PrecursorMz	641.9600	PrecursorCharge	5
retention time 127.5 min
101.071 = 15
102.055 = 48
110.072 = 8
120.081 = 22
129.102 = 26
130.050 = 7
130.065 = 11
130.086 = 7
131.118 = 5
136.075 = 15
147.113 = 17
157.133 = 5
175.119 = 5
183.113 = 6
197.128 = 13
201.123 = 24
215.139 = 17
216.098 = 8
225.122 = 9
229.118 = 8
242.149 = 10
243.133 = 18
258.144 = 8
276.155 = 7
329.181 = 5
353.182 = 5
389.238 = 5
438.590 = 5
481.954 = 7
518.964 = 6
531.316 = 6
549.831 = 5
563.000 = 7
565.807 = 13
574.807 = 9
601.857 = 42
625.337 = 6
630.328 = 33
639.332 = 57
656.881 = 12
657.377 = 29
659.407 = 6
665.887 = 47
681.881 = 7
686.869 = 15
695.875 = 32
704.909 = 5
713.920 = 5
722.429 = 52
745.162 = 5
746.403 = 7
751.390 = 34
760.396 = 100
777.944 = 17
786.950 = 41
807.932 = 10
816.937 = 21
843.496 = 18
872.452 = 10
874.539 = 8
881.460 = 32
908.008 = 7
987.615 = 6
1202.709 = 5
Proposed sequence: EVTQLRHGVQELEIELQSQLSKKAALEK selected as M+1 (fairly confident, 90%)
PTMs: none
Elemental formula: C139H238N40O46
Monoisotopic mass: 3203.7514 Da
Intensity explained: 87%
Protein match: Keratin, type I cytoskeletal 9 (KRT9, P35527)
Taxon: Homo sapiens
Residues the ladder does not order: E1-V2, T3-Q10, S18-Q19, S21-K22
Marked peaks: 101.07 is Imm-Q, 102.06 is a1, 110.07 is Imm-H, 129.10 is y1-18, 130.09 is y1-17, 147.11 is y1, 201.12 is a2, 215.14 is int EL-28, 216.10 is int QS, 225.12 is int EL-18, 229.12 is b2, 242.15 is int QL, 243.13 is int EL, 258.14 is y2-18, 276.16 is y2, 329.18 is int VTQ, 389.24 is y3, 481.95 is y13(3+), 531.32 is y5, 549.83 is y10-17(2+), 565.81 is b10-18(2+), 574.81 is b10(2+), 601.86 is y11(2+), 630.33 is b11-18(2+), 639.33 is b11(2+), 656.88 is y12-18(2+), 657.38 is y12-17(2+), 659.41 is y6, 665.89 is y12(2+), 686.87 is b12-18(2+), 695.88 is b12(2+), 713.92 is y13-17(2+), 722.43 is y13(2+), 751.39 is b13-18(2+), 760.40 is b13(2+), 777.94 is y14-18(2+), 786.95 is y14(2+), 807.93 is b14-18(2+), 816.94 is b14(2+), 843.50 is y15(2+), 872.45 is b15-18(2+), 874.54 is y8, 881.46 is b15(2+), 908.01 is y16(2+), 987.62 is y9, 1202.71 is y11

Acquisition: Source species: Homo sapiens. The protease used was trypsin. The spectra were recorded with HCD fragmentation.